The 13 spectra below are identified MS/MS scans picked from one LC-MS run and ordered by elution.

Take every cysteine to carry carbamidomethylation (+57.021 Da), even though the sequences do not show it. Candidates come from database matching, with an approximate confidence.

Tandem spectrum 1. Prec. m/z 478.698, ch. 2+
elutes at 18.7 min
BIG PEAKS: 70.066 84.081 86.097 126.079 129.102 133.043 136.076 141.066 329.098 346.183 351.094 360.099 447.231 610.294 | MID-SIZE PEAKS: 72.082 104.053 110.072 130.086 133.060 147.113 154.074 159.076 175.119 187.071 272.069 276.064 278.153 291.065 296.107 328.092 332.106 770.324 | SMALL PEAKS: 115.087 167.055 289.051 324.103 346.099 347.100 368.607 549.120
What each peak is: Imm-C(cam) (133.043) | Imm-Y (136.076) | a2 (159.076) | y1 (175.119) | b2 (187.071) | y3 (346.183) | b3 (347.100) | y4 (447.231) | y5 (610.294) | y6 (770.324)
Candidates: {"ADCYTGNR": "99%"}
Mods: only the fixed ones; Share of listed intensity explained: 36%; Cleavages seen: 5 of 7

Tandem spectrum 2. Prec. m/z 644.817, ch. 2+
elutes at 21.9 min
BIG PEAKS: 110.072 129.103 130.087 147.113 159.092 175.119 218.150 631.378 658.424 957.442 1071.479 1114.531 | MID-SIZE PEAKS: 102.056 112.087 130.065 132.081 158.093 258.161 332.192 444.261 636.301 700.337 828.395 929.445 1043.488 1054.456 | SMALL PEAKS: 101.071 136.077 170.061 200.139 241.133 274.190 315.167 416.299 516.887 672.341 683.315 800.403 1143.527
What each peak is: Imm-Q (101.071) | Imm-E (102.056) | Imm-R-NH3 (112.087) | y1-H2O (129.103) | y1-NH3 (130.087) | y1 (147.113) | Imm-W (159.092) | y2-H2O (200.139) | y2 (218.150) | a2 (258.161) | y3-NH3 (315.167) | y3 (332.192) | p-NH3++ (636.301) | a5 (672.341) | b5-NH3 (683.315) | b5 (700.337) | a6 (800.403) | b6 (828.395) | a7 (929.445) | b7 (957.442) | a8 (1043.488) | b8-NH3 (1054.456) | b8 (1071.479)
Candidates: {"WVREEQENAK": "99%"}
Mods: none; Share of listed intensity explained: 58%; Cleavages seen: 5 of 9

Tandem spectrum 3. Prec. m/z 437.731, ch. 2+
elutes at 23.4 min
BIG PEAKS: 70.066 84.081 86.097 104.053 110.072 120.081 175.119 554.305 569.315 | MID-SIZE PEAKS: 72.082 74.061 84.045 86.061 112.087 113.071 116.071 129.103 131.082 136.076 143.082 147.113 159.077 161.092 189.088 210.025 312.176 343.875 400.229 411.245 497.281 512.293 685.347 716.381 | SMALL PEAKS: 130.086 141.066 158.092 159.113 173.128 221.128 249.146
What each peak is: Imm-V (72.082) | Imm-T (74.061) | Imm-H (110.072) | Imm-R-NH3 (112.087) | Imm-F (120.081) | a2 (131.082) | b2-H2O (141.066) | y1-NH3 (158.092) | b2 (159.077) | y1 (175.119) | y2 (312.176) | y3 (411.245) | y4 (512.293) | y5 (569.315) | y6 (716.381)
Candidates: {"GTFGTVHR": "99%"}
Mods: none; Share of listed intensity explained: 50%; Cleavages seen: 6 of 7

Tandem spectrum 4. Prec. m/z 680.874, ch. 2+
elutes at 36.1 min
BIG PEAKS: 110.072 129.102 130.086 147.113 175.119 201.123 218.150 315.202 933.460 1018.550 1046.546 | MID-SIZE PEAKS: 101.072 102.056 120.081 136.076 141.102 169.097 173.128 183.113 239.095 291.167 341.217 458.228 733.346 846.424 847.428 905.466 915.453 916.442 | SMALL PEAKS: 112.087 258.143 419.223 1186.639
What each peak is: Imm-E (102.056) | Imm-R-NH3 (112.087) | y1-H2O (129.102) | y1-NH3 (130.086) | PA-CO internal (141.102) | y1 (147.113) | PA internal (169.097) | y2-NH3 (201.123) | y2 (218.150) | y3 (315.202) | b9-H2O++ (458.228) | b7 (733.346) | b8 (846.424) | a9 (905.466) | b9-H2O (915.453) | b9-NH3 (916.442) | b9 (933.460) | a10 (1018.550) | b10 (1046.546)
Candidates: {"TRESASTLSLPAK": "99%"}
Mods: none; Share of listed intensity explained: 78%; Cleavages seen: 6 of 12; Organism: Arabidopsis thaliana

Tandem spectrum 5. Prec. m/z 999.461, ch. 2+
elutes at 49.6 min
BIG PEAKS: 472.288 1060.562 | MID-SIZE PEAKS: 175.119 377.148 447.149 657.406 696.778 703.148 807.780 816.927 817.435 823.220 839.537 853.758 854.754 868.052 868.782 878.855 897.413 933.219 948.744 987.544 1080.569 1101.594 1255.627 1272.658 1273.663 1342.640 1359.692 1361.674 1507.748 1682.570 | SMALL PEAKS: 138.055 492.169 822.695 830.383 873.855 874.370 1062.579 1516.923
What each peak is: y1 (175.119) | b4 (377.148) | y4 (472.288) | b5 (492.169) | y6 (657.406) | y7 (817.435) | y17++ (897.413) | y9 (987.544) | y10 (1101.594) | y12-NH3 (1255.627) | y12 (1272.658) | y13-NH3 (1342.640) | y13 (1359.692)
Candidates: {"FGGDDFSGNNGLCGKPLSR": "99%"}
Mods: only the fixed ones; Share of listed intensity explained: 55%; Cleavages seen: 11 of 18

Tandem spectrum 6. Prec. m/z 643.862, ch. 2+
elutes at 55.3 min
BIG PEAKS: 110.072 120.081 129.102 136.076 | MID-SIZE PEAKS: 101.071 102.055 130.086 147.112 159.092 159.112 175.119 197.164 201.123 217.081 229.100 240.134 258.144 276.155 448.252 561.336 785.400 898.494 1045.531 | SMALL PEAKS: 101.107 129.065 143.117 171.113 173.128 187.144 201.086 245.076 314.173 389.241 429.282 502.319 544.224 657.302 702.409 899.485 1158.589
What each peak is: a1 (101.107) | Imm-E (102.055) | y1-H2O (129.102) | y1-NH3 (130.086) | y1 (147.112) | y2-H2O (258.144) | y2 (276.155) | AEL internal (314.173) | y3 (389.241) | y4 (502.319) | y6 (702.409) | b7 (785.400) | b8 (898.494) | y9 (1045.531)
Candidates: {"KLDEVAELIEK": "99%"}
Mods: none; Share of listed intensity explained: 49%; Cleavages seen: 6 of 10; Organism: Arabidopsis thaliana

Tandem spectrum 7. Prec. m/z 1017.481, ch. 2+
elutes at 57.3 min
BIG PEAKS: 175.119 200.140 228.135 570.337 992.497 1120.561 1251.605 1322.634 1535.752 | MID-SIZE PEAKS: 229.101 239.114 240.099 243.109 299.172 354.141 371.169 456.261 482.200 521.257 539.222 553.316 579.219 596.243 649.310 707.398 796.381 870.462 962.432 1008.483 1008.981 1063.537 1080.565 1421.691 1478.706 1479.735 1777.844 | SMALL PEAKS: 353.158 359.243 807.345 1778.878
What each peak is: y1 (175.119) | GVA internal (228.135) | b2-H2O (239.114) | b2-NH3 (240.099) | QN internal (243.109) | b3-H2O (353.158) | b3-NH3 (354.141) | b3 (371.169) | b4-NH3 (482.200) | y5 (521.257) | b5-NH3 (539.222) | b6-NH3 (596.243) | y6 (649.310) | y7 (796.381) | y9 (992.497) | p-H2O++ (1008.483) | p-NH3++ (1008.981) | y10 (1063.537) | y11 (1120.561) | y12 (1251.605) | y13 (1322.634) | y14 (1421.691) | y15 (1478.706) | y16 (1535.752) | y18 (1777.844)
Candidates: {"QQNQGGVAMGAPVFQGGMTR": "99%"}
Mods: none; Share of listed intensity explained: 69%; Cleavages seen: 14 of 19

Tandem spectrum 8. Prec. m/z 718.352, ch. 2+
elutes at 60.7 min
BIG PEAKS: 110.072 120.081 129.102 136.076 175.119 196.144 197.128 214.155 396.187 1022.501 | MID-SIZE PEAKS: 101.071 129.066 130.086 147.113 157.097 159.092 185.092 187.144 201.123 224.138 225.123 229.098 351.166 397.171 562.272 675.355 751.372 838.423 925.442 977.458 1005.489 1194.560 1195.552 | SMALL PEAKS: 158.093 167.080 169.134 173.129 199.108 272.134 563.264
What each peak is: a1 (101.071) | Imm-Y (136.076) | PS-CO internal (157.097) | y1-NH3 (158.093) | Imm-W (159.092) | PS-H2O internal (167.080) | LS-CO internal (173.129) | y1 (175.119) | PS internal (185.092) | LS internal (201.123) | a2 (214.155) | b2-H2O (224.138) | b2-NH3 (225.123) | y2-NH3 (272.134) | b4-H2O (396.187) | b4-NH3 (397.171) | y4 (562.272) | y5 (675.355) | y6 (838.423) | y7 (925.442) | y8-NH3 (1005.489) | y8 (1022.501) | y10 (1194.560)
Candidates: {"QLGDPSYLSWNR": "99%"}
Mods: none; Share of listed intensity explained: 60%; Cleavages seen: 7 of 11

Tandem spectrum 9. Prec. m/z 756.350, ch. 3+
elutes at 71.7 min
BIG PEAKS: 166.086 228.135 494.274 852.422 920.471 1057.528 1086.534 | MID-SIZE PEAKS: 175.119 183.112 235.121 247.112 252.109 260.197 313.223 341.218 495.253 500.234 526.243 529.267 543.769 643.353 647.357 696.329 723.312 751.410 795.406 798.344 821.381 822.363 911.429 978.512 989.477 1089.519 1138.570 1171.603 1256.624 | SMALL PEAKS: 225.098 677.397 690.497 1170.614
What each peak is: y1 (175.119) | b2-CH4SO (183.112) | HS internal (225.098) | PH internal (235.121) | b2 (247.112) | y4 (494.274) | y9++ (495.253) | y10++ (543.769) | y6 (696.329) | y7 (795.406) | y8 (852.422) | y9 (989.477) | y10 (1086.534) | y12 (1256.624)
Candidates: {"VM[+15.9949]FDFHSMGLPHGVSDAFTR": "85%"}
Mods: oxidation on M2; Share of listed intensity explained: 54%; Cleavages seen: 9 of 19

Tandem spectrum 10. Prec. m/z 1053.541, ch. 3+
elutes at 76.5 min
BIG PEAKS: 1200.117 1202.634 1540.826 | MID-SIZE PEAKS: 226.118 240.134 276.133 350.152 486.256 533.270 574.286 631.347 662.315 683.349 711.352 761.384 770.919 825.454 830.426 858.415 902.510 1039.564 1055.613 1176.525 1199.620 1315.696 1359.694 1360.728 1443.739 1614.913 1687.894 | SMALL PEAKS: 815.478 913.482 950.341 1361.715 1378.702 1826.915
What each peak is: PQ internal (226.118) | b2 (276.133) | KEEV internal (486.256) | b4 (533.270) | PSLFE internal (574.286) | y5 (631.347) | b5 (662.315) | b6 (761.384) | y13++ (770.919) | y7 (815.478) | b14++ (858.415) | y8 (902.510) | y9 (1039.564) | y20++ (1199.620) | y20++ 13C (1200.117) | y10 (1202.634) | y11 (1315.696) | y13 (1540.826) | y14 (1687.894)
Candidates: {"FQKEEVPSLFEHFPQIYHSALSQQLR": "99%"}
Mods: none; Share of listed intensity explained: 72%; Cleavages seen: 13 of 25; Organism: Arabidopsis thaliana

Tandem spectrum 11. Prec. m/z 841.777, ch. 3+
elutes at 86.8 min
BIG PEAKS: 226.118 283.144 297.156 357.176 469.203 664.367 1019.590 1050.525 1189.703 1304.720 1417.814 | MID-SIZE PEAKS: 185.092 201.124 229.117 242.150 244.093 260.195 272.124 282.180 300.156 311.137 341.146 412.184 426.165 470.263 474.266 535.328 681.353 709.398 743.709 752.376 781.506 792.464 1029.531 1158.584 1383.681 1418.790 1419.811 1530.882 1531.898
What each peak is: ID-CO internal (201.124) | PQ internal (226.118) | ID internal (229.117) | QL internal (242.150) | AGD internal (244.093) | y2 (260.195) | GDV internal (272.124) | a2 (283.144) | PQA internal (297.156) | b2 (311.137) | DPQ internal (341.146) | DPQA internal (412.184) | b3 (426.165) | PQAGD internal (469.203) | y4 (535.328) | y5 (664.367) | y12++ (709.398) | y6 (792.464) | y8 (1019.590) | y10 (1189.703) | y11 (1304.720) | y12 (1417.814) | y13 (1530.882) | y13 13C (1531.898)
Candidates: {"FYDPQAGDVLIDGINLKEFQLK": "99%"}
Mods: none; Share of listed intensity explained: 68%; Cleavages seen: 11 of 21

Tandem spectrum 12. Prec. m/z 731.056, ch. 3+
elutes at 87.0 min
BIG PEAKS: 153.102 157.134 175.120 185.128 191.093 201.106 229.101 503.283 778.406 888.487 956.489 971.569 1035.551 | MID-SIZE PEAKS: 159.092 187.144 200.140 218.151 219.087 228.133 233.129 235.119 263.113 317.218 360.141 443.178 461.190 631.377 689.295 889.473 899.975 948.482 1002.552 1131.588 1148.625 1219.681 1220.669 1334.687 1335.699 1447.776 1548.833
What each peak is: a2 (157.134) | b2 (185.128) | y2-H2O (200.140) | y2 (218.151) | y3 (317.218) | PMM internal (360.141) | PMMT internal (461.190) | y5 (503.283) | y6 (631.377) | PMMTLD internal (689.295) | y8 (888.487) | y9 (1035.551) | y10-NH3 (1131.588) | y10 (1148.625) | y11 (1219.681) | y12 (1334.687) | y12 13C (1335.699) | y13 (1447.776) | y14 (1548.833)
Candidates: {"ALVPMMTLDALFEQKGEVAK": "99%"}
Mods: none; Share of listed intensity explained: 47%; Cleavages seen: 12 of 19; Organism: Arabidopsis thaliana

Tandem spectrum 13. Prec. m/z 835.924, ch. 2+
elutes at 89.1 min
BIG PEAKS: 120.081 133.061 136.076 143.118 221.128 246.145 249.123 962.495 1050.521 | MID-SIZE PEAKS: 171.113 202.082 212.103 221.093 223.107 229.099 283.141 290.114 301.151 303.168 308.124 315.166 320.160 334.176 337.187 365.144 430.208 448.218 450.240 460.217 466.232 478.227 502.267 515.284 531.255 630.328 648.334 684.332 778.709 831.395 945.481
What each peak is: Imm-F (120.081) | y1 (133.061) | Imm-Y (136.076) | GL-CO internal (143.118) | GL internal (171.113) | SN internal (202.082) | YG internal (221.093) | a2 (221.128) | y2 (246.145) | b2 (249.123) | AQT-H2O internal (283.141) | GSY-H2O internal (290.114) | AQT internal (301.151) | y3 (303.168) | GSY internal (308.124) | SNI internal (315.166) | b3 (320.160) | YGL internal (334.176) | GSYG internal (365.144) | b4-H2O (430.208) | b4 (448.218) | y4 (466.232) | b5-H2O (531.255) | b6-H2O (630.328) | b6 (648.334) | b8-H2O (831.395) | b9 (962.495)
Candidates: {"TFAQTVSNIVGSYGLN": "99%"}
Mods: none; Share of listed intensity explained: 80%; Cleavages seen: 9 of 15

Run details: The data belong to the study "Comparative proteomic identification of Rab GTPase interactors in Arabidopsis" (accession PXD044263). The material is from Arabidopsis thaliana. The study sought candidate interactors of post-Golgi Rab GTPases in Arabidopsis roots. GFP-tagged RAB-A5c, RAB-A2a and RAB-G3f were pulled down with anti-GFP beads from crosslinked microsomes, with untagged wild-type Col-0 plants as control, about three replicates per line. Interactor lists were ranked by comparing the proteomes. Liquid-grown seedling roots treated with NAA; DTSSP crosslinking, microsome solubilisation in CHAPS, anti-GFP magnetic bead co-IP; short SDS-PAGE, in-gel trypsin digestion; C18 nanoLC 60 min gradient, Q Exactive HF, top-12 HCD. Experimental condition: strain: Col-0; material: roots; treatment: naphthyl acetic acid; dose: 5 µM; time: 3 days after treatment (17 days growth); medium: 0.3x Murashige and Skoog, 1% sucrose, liquid; extract: anti-GFP co-immunoprecipitation of crosslinked microsomes. Proteins were digested with trypsin.